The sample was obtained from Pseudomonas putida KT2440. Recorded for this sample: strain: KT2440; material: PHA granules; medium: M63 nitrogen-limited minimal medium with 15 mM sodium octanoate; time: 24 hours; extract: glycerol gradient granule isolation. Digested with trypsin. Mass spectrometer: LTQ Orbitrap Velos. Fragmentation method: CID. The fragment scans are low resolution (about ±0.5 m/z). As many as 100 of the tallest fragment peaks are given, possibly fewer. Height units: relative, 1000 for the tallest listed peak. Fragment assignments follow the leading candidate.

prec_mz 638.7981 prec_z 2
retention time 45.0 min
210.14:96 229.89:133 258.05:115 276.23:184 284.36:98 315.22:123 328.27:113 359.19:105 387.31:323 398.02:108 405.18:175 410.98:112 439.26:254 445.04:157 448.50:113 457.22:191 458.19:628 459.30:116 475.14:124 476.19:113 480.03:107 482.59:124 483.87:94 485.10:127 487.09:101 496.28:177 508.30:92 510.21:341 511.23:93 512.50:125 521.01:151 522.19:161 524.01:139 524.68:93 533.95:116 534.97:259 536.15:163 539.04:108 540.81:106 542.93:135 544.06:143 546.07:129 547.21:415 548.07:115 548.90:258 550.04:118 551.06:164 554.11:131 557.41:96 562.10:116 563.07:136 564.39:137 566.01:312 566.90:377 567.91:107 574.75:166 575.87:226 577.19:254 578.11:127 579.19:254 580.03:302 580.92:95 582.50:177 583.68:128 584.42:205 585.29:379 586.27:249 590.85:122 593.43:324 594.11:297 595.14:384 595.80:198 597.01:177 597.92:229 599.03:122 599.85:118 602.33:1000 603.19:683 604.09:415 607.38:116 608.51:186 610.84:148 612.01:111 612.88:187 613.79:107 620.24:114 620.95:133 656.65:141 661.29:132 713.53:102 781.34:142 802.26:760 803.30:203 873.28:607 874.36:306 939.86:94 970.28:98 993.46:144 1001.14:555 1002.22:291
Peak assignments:
y6 802.26
y7 873.28
y9 or b9 1001.14
y4 510.21
y7 13C 874.36
y3 439.26
y6 13C 803.30
y2 or b2 276.23
b5 475.14
b2-H2O or y2-H2O 258.05
b6-H2O 620.24
y4 13C 511.23
Peptide call: QFGAAYEAYTR
Posterior probability: 99%
Modifications: none
Formula: C58H81N15O18
Calculated monoisotopic mass: 1275.5884 Da
Precursor error: -5.3 ppm
Matched intensity: 18%
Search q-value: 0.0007
Neutral mass: 1275.582 Da